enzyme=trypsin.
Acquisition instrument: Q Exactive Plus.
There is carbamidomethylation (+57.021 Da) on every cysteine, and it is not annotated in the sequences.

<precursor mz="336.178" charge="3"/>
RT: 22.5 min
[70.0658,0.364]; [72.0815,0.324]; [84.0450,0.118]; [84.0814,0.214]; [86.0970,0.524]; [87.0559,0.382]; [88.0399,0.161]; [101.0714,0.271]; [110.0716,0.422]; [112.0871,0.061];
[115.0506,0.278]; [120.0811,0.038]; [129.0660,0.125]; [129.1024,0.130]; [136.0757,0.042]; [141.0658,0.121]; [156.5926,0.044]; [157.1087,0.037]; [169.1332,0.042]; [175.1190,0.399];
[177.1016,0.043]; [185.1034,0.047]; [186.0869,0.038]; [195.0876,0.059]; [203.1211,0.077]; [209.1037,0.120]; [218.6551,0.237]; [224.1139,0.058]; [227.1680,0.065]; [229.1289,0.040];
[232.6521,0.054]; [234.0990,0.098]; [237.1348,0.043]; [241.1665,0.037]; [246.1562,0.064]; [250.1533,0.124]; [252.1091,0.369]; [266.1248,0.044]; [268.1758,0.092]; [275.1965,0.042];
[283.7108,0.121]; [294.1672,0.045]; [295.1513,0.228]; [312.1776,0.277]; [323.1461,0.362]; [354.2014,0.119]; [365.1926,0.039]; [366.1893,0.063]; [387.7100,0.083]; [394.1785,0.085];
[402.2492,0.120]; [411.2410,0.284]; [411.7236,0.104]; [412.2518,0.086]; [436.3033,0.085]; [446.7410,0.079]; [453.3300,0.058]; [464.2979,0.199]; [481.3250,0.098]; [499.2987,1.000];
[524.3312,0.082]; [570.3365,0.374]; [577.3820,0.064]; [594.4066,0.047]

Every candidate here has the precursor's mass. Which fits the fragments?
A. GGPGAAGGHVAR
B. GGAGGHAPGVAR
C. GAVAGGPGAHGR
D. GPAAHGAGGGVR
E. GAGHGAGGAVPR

Answer: B (GGAGGHAPGVAR). How many b and y ions match? 4 for A, 10 for B, 3 for C, 1 for D and 6 for E.

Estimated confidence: 0.99
Fragment assignments: {"y5+": 499.30, "imm H": 110.07, "y1+": 175.12, "a2+": 87.06, "y6+": 570.34, "int GGH": 252.11, "imm P": 70.07, "int AGGH": 323.15, "imm V": 72.08, "b2+": 115.05, "int GA-CO": 101.07, "int GA": 129.07, "y5++": 250.15, "int HA": 209.10, "y4+": 402.25, "y7++": 354.20, "y10++": 446.74, "y2+": 246.16, "imm R-NH3": 112.09, "int GH": 195.09, "int GHA": 266.12, "y2-NH3+": 229.13, "b3+": 186.09, "y1-H2O+": 157.11}